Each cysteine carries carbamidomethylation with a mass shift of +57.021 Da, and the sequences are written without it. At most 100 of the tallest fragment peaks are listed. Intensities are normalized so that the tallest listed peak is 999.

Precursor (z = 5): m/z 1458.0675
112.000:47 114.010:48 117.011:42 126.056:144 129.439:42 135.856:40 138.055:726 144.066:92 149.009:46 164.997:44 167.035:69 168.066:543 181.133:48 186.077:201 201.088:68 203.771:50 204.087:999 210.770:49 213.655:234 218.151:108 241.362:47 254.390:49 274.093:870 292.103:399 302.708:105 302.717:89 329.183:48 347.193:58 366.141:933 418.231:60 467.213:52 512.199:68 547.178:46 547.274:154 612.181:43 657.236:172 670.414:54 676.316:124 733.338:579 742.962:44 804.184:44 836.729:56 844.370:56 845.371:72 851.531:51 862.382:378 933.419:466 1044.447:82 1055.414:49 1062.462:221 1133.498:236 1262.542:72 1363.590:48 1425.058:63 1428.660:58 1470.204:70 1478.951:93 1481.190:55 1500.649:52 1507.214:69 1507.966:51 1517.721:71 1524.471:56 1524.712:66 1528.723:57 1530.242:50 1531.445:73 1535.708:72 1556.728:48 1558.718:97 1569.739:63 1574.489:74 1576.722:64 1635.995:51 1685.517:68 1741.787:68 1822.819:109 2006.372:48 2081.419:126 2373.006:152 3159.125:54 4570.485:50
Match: not identified
Observed mass: 7285.301 Da

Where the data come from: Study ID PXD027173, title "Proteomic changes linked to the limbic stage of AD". The analysed material came from Homo sapiens. Recorded for this sample: material: brain tissue, perirhinal cortex; clinical group: Alzheimer's disease (Braak stage III-IV); extract: Fe(III)-IMAC phosphopeptide enrichment. The protease used was trypsin. The fragmentation method was HCD, and the measurements were made on Q Exactive HF.